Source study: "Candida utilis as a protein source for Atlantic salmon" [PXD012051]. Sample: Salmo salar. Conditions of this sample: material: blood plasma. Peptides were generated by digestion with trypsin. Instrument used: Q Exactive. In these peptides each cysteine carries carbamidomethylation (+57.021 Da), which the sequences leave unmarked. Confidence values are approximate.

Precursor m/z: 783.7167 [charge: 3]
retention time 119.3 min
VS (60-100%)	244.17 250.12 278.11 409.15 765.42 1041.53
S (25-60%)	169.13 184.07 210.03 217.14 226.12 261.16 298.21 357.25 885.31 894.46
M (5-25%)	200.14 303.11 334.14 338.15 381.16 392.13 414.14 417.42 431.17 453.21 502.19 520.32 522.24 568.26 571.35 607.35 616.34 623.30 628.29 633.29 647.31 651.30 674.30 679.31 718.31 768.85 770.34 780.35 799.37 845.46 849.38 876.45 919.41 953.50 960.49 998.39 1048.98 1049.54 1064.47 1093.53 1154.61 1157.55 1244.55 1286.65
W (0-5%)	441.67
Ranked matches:
* NYMIGSVQGNMLFEGTSYLPK - 0.99
Modifications: none
Chemical formula: C105H161N25O32S2
Bonds covered: 12 of 20
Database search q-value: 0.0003
Measured neutral mass: 2348.128 Da
Ion assignments: 244.17: y2, 250.12: a2, 261.16: int(LF), 278.11: b2, 303.11: int(GNM), 334.14: int(FEG), 357.25: y3, 381.16: a3, 392.13: b3-NH3, 409.15: b3, 431.17: int(QGNM), 520.32: y4, 522.24: b4, 607.35: y5, 765.42: y7, 876.45: y8-H2O, 894.46: y8, 1041.53: y9, 1064.47: b10, 1154.61: y10